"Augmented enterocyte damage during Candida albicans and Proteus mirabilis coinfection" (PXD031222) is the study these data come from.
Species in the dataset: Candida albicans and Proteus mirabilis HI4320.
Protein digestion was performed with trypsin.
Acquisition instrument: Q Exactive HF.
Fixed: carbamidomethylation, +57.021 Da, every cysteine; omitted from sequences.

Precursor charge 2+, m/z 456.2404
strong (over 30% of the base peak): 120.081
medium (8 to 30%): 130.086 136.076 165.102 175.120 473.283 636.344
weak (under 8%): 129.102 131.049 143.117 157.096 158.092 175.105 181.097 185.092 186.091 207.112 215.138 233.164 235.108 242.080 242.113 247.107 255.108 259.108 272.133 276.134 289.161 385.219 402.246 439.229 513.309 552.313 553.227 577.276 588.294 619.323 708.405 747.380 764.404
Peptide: FQYALNR
Certainty: confident
Other possibilities: n/a
Precursor error: +0.2 ppm
Backbone bonds with an ion: 6 of 6
From protein: Tail-specific protease (C-terminal-processing peptidase) (prc, B4ETI8)
Location: 132-138
Organism: Proteus mirabilis
Neutral mass: 910.466 Da
Residues whose order the peaks leave open: none
Fragment matches: y(1) = 175.120, y(2) = 289.161, y(3) = 402.246, y(4) = 473.283, y(5) = 636.344, y(6) = 764.404, b(2) = 276.134, y(1)-NH3 = 158.092, y(2)-NH3 = 272.133, y(3)-NH3 = 385.219, y(5)-NH3 = 619.323, y(6)-NH3 = 747.380, b(2)-NH3 = 259.108, int(YA-CO) = 207.112, int(YA) = 235.108, imm(F) = 120.081, imm(Y) = 136.076